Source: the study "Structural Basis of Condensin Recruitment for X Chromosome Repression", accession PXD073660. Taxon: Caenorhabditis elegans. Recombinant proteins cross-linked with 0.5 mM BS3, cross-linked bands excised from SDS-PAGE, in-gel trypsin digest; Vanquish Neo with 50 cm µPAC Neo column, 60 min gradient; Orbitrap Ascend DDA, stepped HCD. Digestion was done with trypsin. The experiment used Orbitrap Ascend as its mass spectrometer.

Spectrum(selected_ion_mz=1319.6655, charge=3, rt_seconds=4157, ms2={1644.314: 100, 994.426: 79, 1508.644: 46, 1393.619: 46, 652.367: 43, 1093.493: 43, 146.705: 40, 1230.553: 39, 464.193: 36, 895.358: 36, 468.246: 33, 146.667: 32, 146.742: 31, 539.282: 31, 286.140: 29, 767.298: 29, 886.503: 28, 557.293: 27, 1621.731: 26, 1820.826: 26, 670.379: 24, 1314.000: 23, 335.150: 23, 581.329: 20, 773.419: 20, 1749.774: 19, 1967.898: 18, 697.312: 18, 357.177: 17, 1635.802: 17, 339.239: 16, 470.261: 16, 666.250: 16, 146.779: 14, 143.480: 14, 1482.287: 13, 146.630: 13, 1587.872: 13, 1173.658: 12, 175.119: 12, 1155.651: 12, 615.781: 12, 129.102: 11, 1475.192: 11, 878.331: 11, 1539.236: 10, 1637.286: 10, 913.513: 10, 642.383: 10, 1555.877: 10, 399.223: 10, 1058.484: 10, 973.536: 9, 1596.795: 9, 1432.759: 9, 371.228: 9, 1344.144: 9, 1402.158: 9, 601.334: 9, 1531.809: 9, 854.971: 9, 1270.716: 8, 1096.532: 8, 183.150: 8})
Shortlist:
1. LGDLASIPIKFDTAISTVFFAQLDYHVVQTSDEC(cam)R (99%)
Modifications: carbamidomethylation on C34 | Chemical formula: C178H274N44O56S | Share of listed intensity explained: 72% | Cleavages seen: 24 of 34 | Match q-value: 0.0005 | Protein match: Chromosome condensation protein dpy-27 (dpy-27, P48996) | Taxon: Caenorhabditis elegans | Precursor neutral mass: 3955.975 Da | Stretches of unproven order: L1-D3, P8-I9, F11-D12, T13-I15, S16-F19, S31-D32
Matched peaks:
y1: 175.119
y2: 335.150
y3: 464.193
y5: 666.250
y6: 767.298
y7: 895.358
y8: 994.426
y9: 1093.493
y10: 1230.553
y10++: 615.781
y11: 1393.619
y11++: 697.312
y12: 1508.644
y13: 1621.731
y14: 1749.774
y15: 1820.826
y16: 1967.898
y23++: 1344.144
y25++: 1475.192
y26++: 1539.236
y28++: 1644.314
b3: 286.140
b4: 399.223
b5: 470.261
b6: 557.293
b7: 670.379
b12: 1270.716
b15: 1555.877
b26++: 1432.759
b27++: 1482.287
b28++: 1531.809
y7-NH3: 878.331
y28-NH3++: 1635.802
b6-H2O: 539.282
b7-H2O: 652.367
a4: 371.228
a7: 642.383
p-NH3+++: 1314.000
internal-PIK: 339.239
internal-QLD: 357.177
internal-PIKFD: 601.334